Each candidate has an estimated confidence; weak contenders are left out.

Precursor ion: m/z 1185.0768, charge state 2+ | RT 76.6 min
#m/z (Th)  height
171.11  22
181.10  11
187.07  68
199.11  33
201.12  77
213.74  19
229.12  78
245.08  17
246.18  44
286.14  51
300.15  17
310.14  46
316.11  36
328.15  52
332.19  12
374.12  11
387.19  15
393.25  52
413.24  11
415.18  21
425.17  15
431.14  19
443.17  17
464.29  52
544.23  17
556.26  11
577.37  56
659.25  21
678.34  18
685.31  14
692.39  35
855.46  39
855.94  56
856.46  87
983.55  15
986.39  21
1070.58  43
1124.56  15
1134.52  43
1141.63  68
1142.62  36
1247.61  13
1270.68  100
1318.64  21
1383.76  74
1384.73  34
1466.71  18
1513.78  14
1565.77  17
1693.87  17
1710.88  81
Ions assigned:
internal LG: 171.11
internal PT-H2O: 181.10
internal GE: 187.07
internal PT: 199.11
a2: 201.12
b2: 229.12
internal ED: 245.08
y2: 246.18
b3: 286.14
internal LGE: 300.15
internal PTE-H2O: 310.14
internal GEE: 316.11
internal PTE: 328.15
internal LAF: 332.19
internal EED: 374.12
a4: 387.19
y3: 393.25
b4: 415.18
internal GEED: 431.14
y4: 464.29
b5: 544.23
y5: 577.37
b6: 659.25
y6: 692.39
y7: 855.46
y15 2+: 855.94
y8: 983.55
b9: 986.39
y9: 1070.58
y10: 1141.63
y11: 1270.68
y12: 1383.76
y15-NH3: 1693.87
y15: 1710.88
Shortlist:
1) DLGEEDPTEIEASKYDLAFVK	0.99
Modifications: none | Formula: C105H161N23O39 | Monoisotopic mass: 2368.1322 Da | Explained intensity: 77% | Protein: Succinate--CoA ligase [ADP-forming] subunit beta (sucC, A0A1I7NSH0) | Residues whose order the peaks leave open: D1-L2, P7-E9, V20-K21

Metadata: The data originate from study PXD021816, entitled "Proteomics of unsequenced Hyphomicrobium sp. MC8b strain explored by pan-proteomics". The sample was obtained from Hyphomicrobium sp. MC8b. Digestion enzyme: trypsin. Data were collected on Q Exactive HF.